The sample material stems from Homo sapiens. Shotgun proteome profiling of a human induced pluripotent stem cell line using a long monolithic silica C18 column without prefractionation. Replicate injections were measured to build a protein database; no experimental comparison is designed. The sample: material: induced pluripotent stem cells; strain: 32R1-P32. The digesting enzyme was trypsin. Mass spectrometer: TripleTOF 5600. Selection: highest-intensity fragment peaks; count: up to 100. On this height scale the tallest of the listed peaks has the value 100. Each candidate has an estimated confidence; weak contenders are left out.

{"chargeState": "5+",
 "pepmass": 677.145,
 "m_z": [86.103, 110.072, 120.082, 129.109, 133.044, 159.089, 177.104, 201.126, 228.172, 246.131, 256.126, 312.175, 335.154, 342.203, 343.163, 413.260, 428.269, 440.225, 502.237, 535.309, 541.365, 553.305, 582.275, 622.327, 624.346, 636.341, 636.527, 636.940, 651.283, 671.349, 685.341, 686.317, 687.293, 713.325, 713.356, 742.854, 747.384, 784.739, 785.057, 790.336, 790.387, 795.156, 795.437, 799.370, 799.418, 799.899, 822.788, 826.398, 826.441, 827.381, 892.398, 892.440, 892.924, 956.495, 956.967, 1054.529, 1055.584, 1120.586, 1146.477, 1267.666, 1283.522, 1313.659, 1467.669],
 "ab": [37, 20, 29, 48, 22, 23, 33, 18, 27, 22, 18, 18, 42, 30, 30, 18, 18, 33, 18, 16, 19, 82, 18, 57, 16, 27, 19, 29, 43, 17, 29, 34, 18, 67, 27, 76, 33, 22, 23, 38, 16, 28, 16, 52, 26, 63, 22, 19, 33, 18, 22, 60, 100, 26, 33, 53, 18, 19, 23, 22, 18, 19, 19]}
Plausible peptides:
  GFPPSASLC[Carbamidomethyl]LLDLVKWLLAHC[Carbamidomethyl]GRPQTEC[Carbamidomethyl]R, good
Modifications: carbamidomethylation on C9, carbamidomethylation on C21 and carbamidomethylation on C28
Theoretical neutral mass: 3380.6944 Da
Protein: DNA-dependent protein kinase catalytic subunit (PRKDC, P78527)
Species: Homo sapiens
Residues the ladder does not order: G1-L10, L11-V14, W16-L17, A19-C21, G22-R23, P24-E27, C28-R29
Marked peaks: y2 (335.154), y6 (790.336), y8(2+) (502.237), y11(2+) (686.317), y12(2+) (742.854), y14(2+) (892.440), y15(2+) (956.495), y19(3+) (784.739), y9-NH3 (1146.477), y10-NH3 (1283.522), y12-NH3 (1467.669), y13-H2O(2+) (790.387), a2 (177.104), internal PSAS (343.163), internal WLL (413.260), internal KWL (428.269), internal PPSASL (553.305), immonium H (110.072), immonium F (120.082), immonium C(cam) (133.044), immonium W (159.089)